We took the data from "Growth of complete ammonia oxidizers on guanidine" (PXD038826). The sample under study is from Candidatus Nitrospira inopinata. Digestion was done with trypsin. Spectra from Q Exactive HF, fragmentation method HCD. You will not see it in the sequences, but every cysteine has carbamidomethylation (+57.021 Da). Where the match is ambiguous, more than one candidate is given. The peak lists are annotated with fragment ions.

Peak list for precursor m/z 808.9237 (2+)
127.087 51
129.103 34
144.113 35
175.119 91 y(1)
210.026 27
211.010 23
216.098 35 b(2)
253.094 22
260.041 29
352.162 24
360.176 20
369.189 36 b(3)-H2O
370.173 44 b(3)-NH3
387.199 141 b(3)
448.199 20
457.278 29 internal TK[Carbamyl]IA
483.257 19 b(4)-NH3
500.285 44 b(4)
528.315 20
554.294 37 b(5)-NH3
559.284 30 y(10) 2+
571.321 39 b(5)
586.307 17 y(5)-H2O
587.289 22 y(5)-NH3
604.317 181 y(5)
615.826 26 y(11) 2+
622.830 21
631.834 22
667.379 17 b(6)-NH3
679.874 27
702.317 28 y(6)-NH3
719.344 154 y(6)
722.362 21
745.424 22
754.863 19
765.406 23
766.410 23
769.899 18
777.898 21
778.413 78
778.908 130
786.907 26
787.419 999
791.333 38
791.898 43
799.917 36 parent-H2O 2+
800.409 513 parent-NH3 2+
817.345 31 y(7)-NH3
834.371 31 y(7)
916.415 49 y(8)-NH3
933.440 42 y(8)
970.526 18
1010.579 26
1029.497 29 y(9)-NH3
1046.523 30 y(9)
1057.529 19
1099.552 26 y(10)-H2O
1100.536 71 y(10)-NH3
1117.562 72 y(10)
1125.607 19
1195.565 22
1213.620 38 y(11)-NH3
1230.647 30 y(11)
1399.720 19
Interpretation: NTK[Carbamyl]IAIVDDSGRER
Estimated confidence: 85%
Alternatives: other (15%)
Mods: carbamylation on K3 | Chemical formula: C65H113N23O25 | Calculated mass: 1615.8278 Da | Precursor mass error: +3.1 ppm | Cleavages seen: 9 of 13 | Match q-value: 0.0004 | From protein: DNA-directed RNA polymerase subunit beta' (rpoC, A0A0S4KU45) | Taxon: Candidatus Nitrospira